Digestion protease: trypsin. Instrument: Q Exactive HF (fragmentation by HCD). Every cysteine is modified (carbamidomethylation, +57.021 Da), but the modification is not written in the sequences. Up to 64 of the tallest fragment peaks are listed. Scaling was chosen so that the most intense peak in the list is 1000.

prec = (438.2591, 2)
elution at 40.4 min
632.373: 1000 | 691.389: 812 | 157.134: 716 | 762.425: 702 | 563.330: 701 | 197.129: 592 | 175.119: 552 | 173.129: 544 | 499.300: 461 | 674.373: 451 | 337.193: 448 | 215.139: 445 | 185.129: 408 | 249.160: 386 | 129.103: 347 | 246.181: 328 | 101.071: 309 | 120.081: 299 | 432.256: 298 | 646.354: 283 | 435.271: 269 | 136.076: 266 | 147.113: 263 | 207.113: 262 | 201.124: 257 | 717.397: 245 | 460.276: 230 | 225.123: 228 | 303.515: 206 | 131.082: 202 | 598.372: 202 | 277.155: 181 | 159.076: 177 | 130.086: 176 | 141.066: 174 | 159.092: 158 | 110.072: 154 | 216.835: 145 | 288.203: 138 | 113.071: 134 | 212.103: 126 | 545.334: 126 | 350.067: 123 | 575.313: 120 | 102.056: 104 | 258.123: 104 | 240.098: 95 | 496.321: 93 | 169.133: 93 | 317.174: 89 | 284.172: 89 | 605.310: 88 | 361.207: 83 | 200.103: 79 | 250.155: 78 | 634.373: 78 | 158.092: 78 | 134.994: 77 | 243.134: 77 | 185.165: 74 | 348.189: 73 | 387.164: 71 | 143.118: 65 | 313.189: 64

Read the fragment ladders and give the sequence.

Converting the precursor at m/z 438.2591 (2+) to neutral mass gives 874.504 Da.

We read the y series from the C-terminus, starting from water plus a proton (19.018):
y1 175.119: +156.101 = R
y2 288.203: +113.084 = L/I
y3 435.271: +147.068 = F
y4 563.330: +128.059 = Q
y5 691.389: +128.059 = Q
y6 762.425: +71.036 = A
Difference between MH+ and the last y ion: 113.09 = L/I

b series, read from the N-terminus, beginning at a proton (1.007):
b2 185.129: +184.122 = possibly A + L/I (order not shown)
b3 313.189: +128.060 = Q

Peptide matched to the spectrum: LAQQFLR, computed mass 874.502 Da. Note that the steps do not separate L from I.

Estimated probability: 99%
Fragment annotation: y1+ at 175.119, y2+ at 288.203, y3+ at 435.271, y4+ at 563.330, y5+ at 691.389, y6+ at 762.425, b2+ at 185.129, b3+ at 313.189, y1-NH3+ at 158.092, a2+ at 157.134, imm(Q) at 101.071, imm(F) at 120.081